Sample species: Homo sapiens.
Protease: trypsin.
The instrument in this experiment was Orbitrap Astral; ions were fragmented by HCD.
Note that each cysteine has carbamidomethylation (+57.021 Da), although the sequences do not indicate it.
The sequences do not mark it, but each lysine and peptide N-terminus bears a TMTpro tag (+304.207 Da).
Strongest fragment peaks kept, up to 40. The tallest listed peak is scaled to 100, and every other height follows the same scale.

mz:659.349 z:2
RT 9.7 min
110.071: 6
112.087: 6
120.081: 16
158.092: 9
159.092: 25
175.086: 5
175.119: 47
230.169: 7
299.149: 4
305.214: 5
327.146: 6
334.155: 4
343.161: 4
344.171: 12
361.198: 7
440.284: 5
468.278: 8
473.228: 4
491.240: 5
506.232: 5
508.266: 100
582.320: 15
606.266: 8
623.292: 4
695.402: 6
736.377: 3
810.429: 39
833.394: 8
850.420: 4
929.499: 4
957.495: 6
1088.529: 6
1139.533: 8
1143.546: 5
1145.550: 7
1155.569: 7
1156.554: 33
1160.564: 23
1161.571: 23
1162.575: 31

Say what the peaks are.
175.12 = y1 +R, 361.20 = y2 +W, 508.27 = y3 +F, 623.29 = y4 +D, 736.38 = y5 +L, 850.42 = y6 +N, 468.28 = b1 +Y, 582.32 = b2 +N, 695.40 = b3 +L, 810.43 = b4 +D, 957.50 = b5 +F, 158.09 = y1-NH3, 344.17 = y2-NH3, 491.24 = y3-NH3, 606.27 = y4-NH3, 833.39 = y6-NH3, 440.28 = a1, 929.50 = a5, 334.16 = FW internal, 343.16 = NLD internal, 112.09 = imm. R-NH3, 120.08 = imm. F, 159.09 = imm. W, 305.21 = whole tag

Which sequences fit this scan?
YNLDFWR (99%)